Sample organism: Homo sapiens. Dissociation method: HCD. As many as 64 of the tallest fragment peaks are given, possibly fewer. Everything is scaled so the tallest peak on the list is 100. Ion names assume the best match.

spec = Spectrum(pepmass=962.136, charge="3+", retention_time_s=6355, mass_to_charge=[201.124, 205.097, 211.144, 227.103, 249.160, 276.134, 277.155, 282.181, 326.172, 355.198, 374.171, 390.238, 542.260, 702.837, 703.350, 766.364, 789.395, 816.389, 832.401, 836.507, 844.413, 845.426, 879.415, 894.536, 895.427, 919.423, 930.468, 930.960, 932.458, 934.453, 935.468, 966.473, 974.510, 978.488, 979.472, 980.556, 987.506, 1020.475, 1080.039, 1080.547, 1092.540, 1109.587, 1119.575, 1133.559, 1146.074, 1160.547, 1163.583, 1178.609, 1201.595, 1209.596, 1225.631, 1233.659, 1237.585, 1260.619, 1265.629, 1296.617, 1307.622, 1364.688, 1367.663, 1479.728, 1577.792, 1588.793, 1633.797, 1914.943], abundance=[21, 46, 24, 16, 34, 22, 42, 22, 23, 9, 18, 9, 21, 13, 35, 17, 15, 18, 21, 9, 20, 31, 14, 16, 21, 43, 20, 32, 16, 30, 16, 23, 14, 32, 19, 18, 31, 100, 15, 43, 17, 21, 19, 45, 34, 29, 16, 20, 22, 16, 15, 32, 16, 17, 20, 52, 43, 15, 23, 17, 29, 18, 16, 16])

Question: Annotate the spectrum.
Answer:
205.097  y1 +W
703.350  y5
832.401  y6 +E
919.423  y7 +S
1020.475  y8 +T
1133.559  y9 +L
1296.617  y10 +Y
1367.663  y11 +A
1577.792  y13 +PL
789.395  y13²⁺
277.155  b2 +YI
390.238  b3 +L
766.364  b7
934.453  b9 +PA
1160.547  b11 +PE
1307.622  b12 +F
1588.793  b15 +PLA
249.160  a2
201.124  int LS
211.144  int PL
227.103  int PE
282.181  int PLA
374.171  int PEF
542.260  int PAPEF

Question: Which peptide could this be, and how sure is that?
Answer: YILSDSSPAPEFPLAYLTSENRDIW
Probability correct: 99%

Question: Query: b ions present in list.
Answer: b2, b3, b7, b9, b11, b12 and b15.

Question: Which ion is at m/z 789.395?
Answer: You are looking at y13²⁺ at m/z 789.395, which corresponds to the last 13 residues (PLAYLTSENRDIW), charge 2+.

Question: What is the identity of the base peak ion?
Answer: Identity of m/z 1020.475: y8 - the last 8 residues (TSENRDIW), charge 1+.

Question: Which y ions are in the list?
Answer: y1, y5, y6, y7, y8, y9, y10, y11 and y13.